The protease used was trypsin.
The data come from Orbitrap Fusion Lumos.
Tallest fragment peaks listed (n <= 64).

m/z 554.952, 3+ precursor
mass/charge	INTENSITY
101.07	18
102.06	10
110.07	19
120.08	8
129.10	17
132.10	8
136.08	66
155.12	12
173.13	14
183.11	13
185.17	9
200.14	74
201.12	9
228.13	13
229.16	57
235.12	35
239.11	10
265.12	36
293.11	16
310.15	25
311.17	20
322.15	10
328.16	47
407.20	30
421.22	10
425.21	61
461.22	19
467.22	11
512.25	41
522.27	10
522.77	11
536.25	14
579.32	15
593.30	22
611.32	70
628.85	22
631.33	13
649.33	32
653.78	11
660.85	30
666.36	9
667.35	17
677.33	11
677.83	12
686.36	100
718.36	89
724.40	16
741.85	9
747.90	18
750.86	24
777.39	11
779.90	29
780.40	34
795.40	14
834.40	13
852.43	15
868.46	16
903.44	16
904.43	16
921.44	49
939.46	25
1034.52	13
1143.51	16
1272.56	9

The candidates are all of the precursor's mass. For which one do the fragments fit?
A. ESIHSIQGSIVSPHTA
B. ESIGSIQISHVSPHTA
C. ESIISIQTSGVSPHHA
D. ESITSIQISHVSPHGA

Select A (ESIHSIQGSIVSPHTA). Matched b and y ions by option: 11 for A, 5 for B, 2 for C and 2 for D.

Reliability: 99%
Peaks accounted for: {"328.16": "y3", "425.21": "y4", "512.25": "y5", "611.32": "y6", "724.40": "y7", "868.46": "y9", "467.22": "b4", "667.35": "b6", "795.40": "b7", "852.43": "b8", "939.46": "b9", "310.15": "y3-H2O", "407.20": "y4-H2O", "593.30": "y6-H2O", "536.25": "b5-H2O", "649.33": "b6-H2O", "777.39": "b7-H2O", "921.44": "b9-H2O", "461.22": "b9-H2O^2", "1034.52": "b10-H2O", "102.06": "a1", "322.15": "int(SPH)", "421.22": "int(VSPH)", "101.07": "imm. Q", "110.07": "imm. H"}